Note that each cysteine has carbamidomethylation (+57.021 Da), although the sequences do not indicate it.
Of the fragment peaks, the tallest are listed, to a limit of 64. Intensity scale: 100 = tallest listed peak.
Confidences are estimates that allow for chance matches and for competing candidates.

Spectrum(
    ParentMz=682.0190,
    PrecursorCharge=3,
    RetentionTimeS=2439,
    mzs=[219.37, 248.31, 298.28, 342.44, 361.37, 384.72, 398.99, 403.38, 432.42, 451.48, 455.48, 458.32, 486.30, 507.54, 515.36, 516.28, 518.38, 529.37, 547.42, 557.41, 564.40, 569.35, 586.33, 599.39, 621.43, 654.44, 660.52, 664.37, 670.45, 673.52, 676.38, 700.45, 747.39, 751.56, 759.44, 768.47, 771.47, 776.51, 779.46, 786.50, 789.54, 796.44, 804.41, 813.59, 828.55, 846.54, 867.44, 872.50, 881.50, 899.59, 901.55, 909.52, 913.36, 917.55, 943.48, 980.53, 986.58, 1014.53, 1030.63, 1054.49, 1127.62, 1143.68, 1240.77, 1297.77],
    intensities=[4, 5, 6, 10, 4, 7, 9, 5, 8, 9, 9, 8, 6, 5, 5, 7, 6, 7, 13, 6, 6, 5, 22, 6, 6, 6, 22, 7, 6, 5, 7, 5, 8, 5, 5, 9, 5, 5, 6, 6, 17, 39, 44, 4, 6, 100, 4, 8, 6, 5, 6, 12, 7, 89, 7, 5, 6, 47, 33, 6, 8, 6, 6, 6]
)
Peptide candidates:
#1 FAPEACAGPLLAGELDALTK (confidence 99%)
Modifications: only the fixed ones | Elemental formula: C91H146N22O29S | Mass error: +0.2 ppm | Share of listed intensity explained: 62% | Bonds covered: 14 of 19 | Observed mass: 2043.035 Da | Stretches of unproven order: F1-A5, T19-K20
Annotated peaks:
y2: 248.31
y3: 361.37
y4: 432.42
y5: 547.42
y6: 660.52
y7: 789.54
y8: 846.54
y9: 917.55
y10: 1030.63
y11: 1143.68
y12: 1240.77
y13: 1297.77
b5: 516.28
b6: 676.38
b7: 747.39
b8: 804.41
b9: 901.55
b9^2: 451.48
b10: 1014.53
b11: 1127.62
y5-H2O: 529.37
y7-H2O: 771.47
y8-H2O: 828.55
y9-H2O: 899.59
b3-H2O: 298.28

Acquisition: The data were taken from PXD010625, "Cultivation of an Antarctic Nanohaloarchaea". Sample details: run type: fraction series; organism: Candidatus Nanohaloarchaeum antarcticus with Halorubrum lacusprofundi (enrichment co-culture); material: cells (whole cell protein extract); extract: SDS-PAGE gel slice, in-gel trypsin digest; fraction: gel slice below 52 kDa. Digested with trypsin. Recorded on Orbitrap Fusion Lumos. MS2 resolution: low (0.5 m/z tolerance).